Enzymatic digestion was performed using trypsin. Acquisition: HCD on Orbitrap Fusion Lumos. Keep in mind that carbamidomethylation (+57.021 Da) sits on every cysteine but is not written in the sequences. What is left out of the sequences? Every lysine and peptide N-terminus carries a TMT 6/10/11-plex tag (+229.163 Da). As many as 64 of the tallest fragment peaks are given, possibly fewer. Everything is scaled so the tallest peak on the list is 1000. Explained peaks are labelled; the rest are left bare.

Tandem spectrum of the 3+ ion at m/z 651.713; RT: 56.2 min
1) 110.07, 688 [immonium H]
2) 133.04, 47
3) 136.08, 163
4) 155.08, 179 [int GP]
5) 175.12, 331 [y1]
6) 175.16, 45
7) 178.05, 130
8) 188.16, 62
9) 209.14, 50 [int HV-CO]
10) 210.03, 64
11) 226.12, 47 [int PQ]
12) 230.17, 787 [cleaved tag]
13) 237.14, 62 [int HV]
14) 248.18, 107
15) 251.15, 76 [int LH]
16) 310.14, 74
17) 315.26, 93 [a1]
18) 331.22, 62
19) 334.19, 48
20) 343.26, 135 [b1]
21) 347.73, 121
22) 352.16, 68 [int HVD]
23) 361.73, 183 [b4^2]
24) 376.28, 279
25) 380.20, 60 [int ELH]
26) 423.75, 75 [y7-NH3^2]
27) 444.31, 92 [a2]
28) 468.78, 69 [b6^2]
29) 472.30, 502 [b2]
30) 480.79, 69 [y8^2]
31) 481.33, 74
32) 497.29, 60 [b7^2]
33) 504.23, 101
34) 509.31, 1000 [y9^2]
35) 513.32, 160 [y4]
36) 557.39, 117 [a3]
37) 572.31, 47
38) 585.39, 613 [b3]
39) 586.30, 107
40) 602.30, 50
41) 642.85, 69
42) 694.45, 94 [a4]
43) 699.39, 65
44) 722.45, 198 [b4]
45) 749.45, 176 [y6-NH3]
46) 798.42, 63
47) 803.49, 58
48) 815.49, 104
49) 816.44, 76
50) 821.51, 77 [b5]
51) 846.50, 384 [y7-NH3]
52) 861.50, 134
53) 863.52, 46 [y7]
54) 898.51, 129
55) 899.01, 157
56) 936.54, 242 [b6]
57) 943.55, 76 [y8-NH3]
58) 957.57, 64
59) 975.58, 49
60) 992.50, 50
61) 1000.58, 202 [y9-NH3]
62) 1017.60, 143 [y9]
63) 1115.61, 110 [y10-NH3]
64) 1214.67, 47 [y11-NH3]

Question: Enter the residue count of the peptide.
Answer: Length: 15 residues.

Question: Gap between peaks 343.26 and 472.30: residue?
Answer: A gap of 129.04 fits glutamate (E), residue mass 129.04.

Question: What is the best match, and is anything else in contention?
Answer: LELHVDGPPPRPQLR, probability 99%